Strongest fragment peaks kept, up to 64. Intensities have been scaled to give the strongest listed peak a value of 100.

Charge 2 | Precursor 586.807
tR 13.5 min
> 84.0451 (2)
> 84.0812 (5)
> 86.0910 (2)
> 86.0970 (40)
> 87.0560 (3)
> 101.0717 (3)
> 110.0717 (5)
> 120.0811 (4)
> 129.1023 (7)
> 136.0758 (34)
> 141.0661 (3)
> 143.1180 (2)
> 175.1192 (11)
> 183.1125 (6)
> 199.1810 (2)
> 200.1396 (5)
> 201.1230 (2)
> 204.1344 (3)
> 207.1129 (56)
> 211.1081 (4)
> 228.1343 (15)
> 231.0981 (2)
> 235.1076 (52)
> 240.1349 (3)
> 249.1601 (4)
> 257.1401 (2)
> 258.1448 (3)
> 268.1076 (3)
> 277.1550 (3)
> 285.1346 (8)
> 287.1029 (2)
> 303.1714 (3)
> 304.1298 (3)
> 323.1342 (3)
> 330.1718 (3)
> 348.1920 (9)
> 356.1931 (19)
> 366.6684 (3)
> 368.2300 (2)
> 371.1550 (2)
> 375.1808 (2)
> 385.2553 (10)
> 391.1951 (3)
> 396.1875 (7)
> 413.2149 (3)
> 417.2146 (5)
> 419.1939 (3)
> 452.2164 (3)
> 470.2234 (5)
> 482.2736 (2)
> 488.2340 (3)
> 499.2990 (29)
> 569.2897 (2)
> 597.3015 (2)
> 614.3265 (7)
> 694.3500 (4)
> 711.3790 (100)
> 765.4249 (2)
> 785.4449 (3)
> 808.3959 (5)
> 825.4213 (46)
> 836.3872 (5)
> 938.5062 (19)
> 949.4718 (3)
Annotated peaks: y1 at 175.1192 | y3 at 385.2553 | y4 at 499.2990 | y5 at 614.3265 | y6 at 711.3790 | y6 2+ at 356.1931 | y7 at 825.4213 | y7 2+ at 413.2149 | y8 at 938.5062 | b2 at 235.1076 | b3 at 348.1920 | y3-NH3 at 368.2300 | y4-NH3 at 482.2736 | y5-NH3 at 597.3015 | y6-NH3 at 694.3500 | y7-NH3 at 808.3959 | a2 at 207.1129 | internal-LN-CO at 200.1396 | internal-LN at 228.1343 | internal-YL-CO at 249.1601 | internal-YL at 277.1550 | internal-YLN at 391.1951 | L/I immonium at 86.0970 | N immonium at 87.0560 | Y immonium at 136.0758
Putative peptide: AYLNPDNPLR
Certainty: firm
PTMs: none
Chemical formula: C52H81N15O16
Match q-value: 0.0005
Observed mass: 1171.599 Da

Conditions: Cells grown in liquid culture; proteins loaded on SP3 beads, reduced, alkylated and trypsin-digested; peptides analysed by shotgun LC-MS/MS on a Q Exactive HF. Sample details: organism: unclassified Chromatiaceae bacterium; strain: isolate SS13; material: cells. Enzyme: trypsin. The data come from Q Exactive HF.